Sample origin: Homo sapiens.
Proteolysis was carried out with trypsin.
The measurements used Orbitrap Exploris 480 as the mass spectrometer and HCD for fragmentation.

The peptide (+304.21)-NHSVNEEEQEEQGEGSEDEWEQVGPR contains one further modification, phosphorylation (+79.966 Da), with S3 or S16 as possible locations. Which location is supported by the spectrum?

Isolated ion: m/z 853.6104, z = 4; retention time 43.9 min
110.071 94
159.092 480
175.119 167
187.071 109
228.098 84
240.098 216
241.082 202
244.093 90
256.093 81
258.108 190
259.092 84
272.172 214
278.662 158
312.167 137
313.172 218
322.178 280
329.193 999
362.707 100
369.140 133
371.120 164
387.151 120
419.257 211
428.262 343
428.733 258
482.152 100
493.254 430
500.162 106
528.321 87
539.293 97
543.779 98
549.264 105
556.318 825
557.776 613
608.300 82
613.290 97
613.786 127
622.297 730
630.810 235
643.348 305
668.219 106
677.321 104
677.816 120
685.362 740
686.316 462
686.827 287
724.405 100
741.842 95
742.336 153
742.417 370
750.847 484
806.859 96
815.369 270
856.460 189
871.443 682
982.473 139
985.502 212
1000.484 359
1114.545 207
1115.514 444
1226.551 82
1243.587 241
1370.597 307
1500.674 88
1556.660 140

The modified residue is S16: (+304.21)-NHSVNEEEQEEQGEGS(+79.97)EDEWEQVGPR. S16, not S3, is consistent with b7++ at 557.776, b8++ at 622.297 and b10++ at 750.847.

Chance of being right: 0.99
Fragment assignments: 175.119 y1, 272.172 y2, 329.193 y3, 428.262 y4, 685.362 y6, 871.443 y7, 1000.484 y8, 1115.514 y9, 419.257 b1, 556.318 b2, 278.662 b2++, 643.348 b3, 322.178 b3++, 742.417 b4, 856.460 b5, 428.733 b5++, 985.502 b6, 493.254 b6++, 1114.545 b7, 557.776 b7++, 1243.587 b8, 622.297 b8++, 750.847 b10++, 815.369 b11++, 312.167 y3-NH3, 982.473 y8-H2O, 1370.597 y12-H3PO4, 1556.660 y14-H3PO4, 539.293 b2-NH3, 313.172 b3-H2O++, 724.405 b4-H2O, 362.707 b4-H2O++, 549.264 b7-NH3++, 1226.551 b8-NH3, 613.290 b8-H2O++, 613.786 b8-NH3++, 677.321 b9-H2O++, 677.816 b9-NH3++, 741.842 b10-H2O++, 742.336 b10-NH3++, 806.859 b11-NH3++, 528.321 a2, 187.071 int. GE, 240.098 int. EQ-H2O, 241.082 int. EE-H2O, 244.093 int. NE, 258.108 int. EQ, 259.092 int. EE, 369.140 int. EEQ-H2O, 387.151 int. EEQ, 110.071 H immonium, 159.092 W immonium